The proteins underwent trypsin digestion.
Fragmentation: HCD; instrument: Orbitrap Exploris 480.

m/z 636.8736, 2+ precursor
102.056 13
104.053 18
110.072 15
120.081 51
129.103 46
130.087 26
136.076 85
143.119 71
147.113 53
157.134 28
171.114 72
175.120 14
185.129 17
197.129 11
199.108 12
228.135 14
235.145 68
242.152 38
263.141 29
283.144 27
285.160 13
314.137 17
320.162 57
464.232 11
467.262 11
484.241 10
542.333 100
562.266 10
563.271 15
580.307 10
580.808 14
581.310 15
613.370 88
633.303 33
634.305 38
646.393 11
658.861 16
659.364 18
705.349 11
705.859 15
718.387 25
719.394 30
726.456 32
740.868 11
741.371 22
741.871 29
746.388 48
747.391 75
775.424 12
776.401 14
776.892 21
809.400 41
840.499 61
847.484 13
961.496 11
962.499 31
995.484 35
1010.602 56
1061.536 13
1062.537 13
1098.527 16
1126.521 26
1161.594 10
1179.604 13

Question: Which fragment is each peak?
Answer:
129.103: y1-H2O
130.087: y1-NH3
136.076: imm(Y)
147.113: y1
235.145: a2
263.141: b2
283.144: PAN internal
285.160: GLN internal
320.162: b3
542.333: y5
613.370: y6
726.456: y7
840.499: y8
1010.602: y10

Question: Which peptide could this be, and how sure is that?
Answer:
1. VYGLNIAPANIK [0.99]
Further peaks fit a co-eluting peptide: FYGLRGDWMK (2+, m/z 636.82): y3 464.232, b7 809.400, y8 962.499, b8 995.484, b9 1126.521